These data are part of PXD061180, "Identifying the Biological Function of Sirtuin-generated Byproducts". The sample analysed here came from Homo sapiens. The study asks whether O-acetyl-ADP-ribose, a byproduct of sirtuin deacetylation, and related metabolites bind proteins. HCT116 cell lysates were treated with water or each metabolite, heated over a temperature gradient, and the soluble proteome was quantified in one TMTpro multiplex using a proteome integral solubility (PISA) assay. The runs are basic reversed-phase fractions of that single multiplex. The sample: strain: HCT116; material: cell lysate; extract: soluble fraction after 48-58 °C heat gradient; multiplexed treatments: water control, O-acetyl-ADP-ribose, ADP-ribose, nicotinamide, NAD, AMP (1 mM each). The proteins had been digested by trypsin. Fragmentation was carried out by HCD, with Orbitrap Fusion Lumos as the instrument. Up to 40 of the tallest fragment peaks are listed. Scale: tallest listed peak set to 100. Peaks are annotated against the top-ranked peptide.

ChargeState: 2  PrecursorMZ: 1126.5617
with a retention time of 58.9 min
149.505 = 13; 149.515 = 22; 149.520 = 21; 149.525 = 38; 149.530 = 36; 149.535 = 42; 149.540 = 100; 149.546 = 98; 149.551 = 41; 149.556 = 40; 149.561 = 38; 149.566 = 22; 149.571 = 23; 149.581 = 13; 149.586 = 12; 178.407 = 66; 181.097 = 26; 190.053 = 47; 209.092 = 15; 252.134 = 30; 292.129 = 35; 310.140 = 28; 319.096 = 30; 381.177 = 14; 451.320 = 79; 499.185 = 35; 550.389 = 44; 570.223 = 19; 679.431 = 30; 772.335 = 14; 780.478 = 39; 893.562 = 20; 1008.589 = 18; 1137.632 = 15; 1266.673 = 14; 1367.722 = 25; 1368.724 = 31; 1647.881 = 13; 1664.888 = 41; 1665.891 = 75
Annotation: 451.32 [y1]; 550.39 [y2]; 679.43 [y3]; 780.48 [y4]; 893.56 [y5]; 1008.59 [y6]; 1137.63 [y7]; 1266.67 [y8]; 1367.72 [y9]; 1664.89 [y12]; 190.05 [b1]; 319.10 [b2]; 499.19 [b4-H2O]; 570.22 [b5-H2O]; 1368.72 [y9 isotope]; 1665.89 [y12 isotope]
Putative peptide: [Acetyl]-M[Oxidation]EPTAPSLTEEDLTEVK[TMTpro]
Estimated probability: 99%
Alternative assignments: none in contention
PTMs: acetylation on the N-terminus, oxidation on M1 and a TMTpro tag on K17
Chemical formula: C90[13C]7H159N19[15N]2O37S
Error: -0.6 ppm
Cleavages seen: 12 of 16
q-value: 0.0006
From protein: B-cell lymphoma/leukemia 10 (BCL10, O95999)
Location: 1-17
Order not shown by the fragments: P3-A5, P6-L8